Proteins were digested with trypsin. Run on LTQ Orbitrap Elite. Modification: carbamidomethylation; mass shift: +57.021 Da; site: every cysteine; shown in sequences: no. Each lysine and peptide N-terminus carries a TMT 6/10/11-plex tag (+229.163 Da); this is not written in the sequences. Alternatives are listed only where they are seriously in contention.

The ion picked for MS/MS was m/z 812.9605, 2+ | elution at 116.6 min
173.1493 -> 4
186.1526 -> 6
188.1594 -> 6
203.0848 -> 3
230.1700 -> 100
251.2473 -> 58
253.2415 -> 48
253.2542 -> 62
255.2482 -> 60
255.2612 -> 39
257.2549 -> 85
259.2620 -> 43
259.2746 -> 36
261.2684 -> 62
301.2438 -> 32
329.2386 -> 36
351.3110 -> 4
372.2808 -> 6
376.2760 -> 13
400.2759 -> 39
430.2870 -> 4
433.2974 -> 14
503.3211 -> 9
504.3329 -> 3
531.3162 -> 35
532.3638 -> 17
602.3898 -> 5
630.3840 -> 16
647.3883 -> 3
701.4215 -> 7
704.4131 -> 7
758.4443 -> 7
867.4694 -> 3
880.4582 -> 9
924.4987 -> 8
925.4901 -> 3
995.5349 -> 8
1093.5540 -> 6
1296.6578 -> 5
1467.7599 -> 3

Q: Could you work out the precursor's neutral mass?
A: Take the m/z, subtract 1.00728, multiply what remains by 2, and you get 1623.906 Da.

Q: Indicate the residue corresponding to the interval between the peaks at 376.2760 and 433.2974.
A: The spacing of 57.0214 matches glycine (G), whose residue mass is 57.0215.

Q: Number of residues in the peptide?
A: 12 residues in total.

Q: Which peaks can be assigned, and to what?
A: y1 = 376.2760, y2 = 433.2974, y3 = 532.3638, y4 = 647.3883, y5 = 704.4131, y6 = 867.4694, y7 = 924.4987, y8 = 995.5349, b1 = 329.2386, b2 = 400.2759, b3 = 531.3162, b4 = 630.3840, b5 = 701.4215, b6 = 758.4443, b9 = 1093.5540, a1 = 301.2438, a2 = 372.2808, a3 = 503.3211, a4 = 602.3898, tag ion = 230.1700

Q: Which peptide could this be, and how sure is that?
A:
* VAMVAGYGDVGK 99%

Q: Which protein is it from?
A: Adenosylhomocysteinase (MGAL_10B091492, A0A8B6DSL8), residues 216 to 227.

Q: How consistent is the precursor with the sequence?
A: We calculate m/z 812.9603, so the error is +0.3 ppm.

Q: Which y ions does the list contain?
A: y1, y2, y3, y4, y5, y6, y7 and y8.